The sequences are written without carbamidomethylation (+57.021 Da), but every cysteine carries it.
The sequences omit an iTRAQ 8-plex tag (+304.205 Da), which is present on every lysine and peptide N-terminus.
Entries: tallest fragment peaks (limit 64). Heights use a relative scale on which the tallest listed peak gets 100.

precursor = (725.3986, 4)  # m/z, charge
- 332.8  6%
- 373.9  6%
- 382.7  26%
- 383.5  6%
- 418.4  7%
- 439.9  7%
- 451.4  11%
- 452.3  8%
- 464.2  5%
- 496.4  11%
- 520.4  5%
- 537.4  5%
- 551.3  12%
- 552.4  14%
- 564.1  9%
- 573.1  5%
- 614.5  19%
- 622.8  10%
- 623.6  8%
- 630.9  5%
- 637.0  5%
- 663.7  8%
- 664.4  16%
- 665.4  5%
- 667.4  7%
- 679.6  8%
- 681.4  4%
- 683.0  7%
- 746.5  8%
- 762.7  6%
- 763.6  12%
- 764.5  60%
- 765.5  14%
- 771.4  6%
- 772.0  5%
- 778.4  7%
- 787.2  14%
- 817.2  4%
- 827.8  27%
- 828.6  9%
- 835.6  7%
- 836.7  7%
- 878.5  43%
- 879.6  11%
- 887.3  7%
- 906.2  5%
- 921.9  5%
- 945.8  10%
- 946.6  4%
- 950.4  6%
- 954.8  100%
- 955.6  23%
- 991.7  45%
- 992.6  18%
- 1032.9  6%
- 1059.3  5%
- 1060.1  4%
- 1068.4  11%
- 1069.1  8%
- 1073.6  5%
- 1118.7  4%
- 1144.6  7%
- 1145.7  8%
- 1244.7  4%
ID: M[Oxidation]VLVDLPGVINTVTSGM[Oxidation]APDTK
Probability correct: 99%
Formula: C112[13C]14H216N30[15N]2O40S2
Monoisotopic mass: 2897.5703 Da
Share of listed intensity explained: 66%
Neutral mass: 2897.565 Da
Fragment assignments: 451.4 -> y1; 552.4 -> y2; 667.4 -> y3; 764.5 -> y4; 835.6 -> y5; 418.4 -> y5++; 520.4 -> y7++; 564.1 -> y8++; 614.5 -> y9++; 771.4 -> y12++; 906.2 -> y15++; 954.8 -> y16++; 551.3 -> b2; 664.4 -> b3; 763.6 -> b4; 878.5 -> b5; 991.7 -> b6; 496.4 -> b6++; 1145.7 -> b8; 1244.7 -> b9; 787.2 -> b12++; 746.5 -> y4-H2O; 827.8 -> b13-H2O++ or y13++; 1068.4 -> b18++ or y18++; 665.4 -> b3 isotope; 765.5 -> y4 isotope; 879.6 -> b5 isotope; 992.6 -> b6 isotope

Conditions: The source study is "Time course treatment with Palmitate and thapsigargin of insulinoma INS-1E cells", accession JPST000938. Taxon: Rattus rattus. Experimental condition: material: INS-1E insulinoma cells; strain: INS-1E. Protease for the digest: trypsin. The measurements used LTQ Orbitrap Velos as the mass spectrometer and CID for fragmentation. Fragment tolerance: 0.5 m/z.